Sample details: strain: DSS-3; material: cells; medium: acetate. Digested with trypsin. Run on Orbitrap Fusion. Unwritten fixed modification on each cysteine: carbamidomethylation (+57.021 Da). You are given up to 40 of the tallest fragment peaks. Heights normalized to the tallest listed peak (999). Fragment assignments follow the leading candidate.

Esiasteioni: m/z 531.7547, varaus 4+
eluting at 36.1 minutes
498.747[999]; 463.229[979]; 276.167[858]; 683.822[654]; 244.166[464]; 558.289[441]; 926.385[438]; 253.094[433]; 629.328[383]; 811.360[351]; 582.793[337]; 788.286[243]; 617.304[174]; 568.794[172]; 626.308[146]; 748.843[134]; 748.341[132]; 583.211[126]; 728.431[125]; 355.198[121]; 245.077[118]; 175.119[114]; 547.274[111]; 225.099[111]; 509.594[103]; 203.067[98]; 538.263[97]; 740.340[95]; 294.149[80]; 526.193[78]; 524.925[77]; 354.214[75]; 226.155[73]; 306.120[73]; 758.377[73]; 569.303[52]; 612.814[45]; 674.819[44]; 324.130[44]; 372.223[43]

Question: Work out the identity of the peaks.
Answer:
203.067 internal SD
226.155 y2-H2O
244.166 y2
245.077 internal ED
354.214 y3-H2O
355.198 y3-NH3
372.223 y3
463.229 b8++
498.747 b9++
538.263 b10-H2O++
547.274 b10++
558.289 y5
582.793 b11++
617.304 b12-H2O++
626.308 b12++
629.328 y6
674.819 b13-H2O++
683.822 b13++
748.341 b14++
748.843 b14++ iso1

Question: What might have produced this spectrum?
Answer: RAPRAEEDAPASDEAGEQPK
Chance of being right: 99%
Likely also present: HDASDFDTR [z=2] - y1 175.119, b2 253.094, y2 276.167, b3 324.130, b5 526.193, b7 788.286, y7 811.360, y8 926.385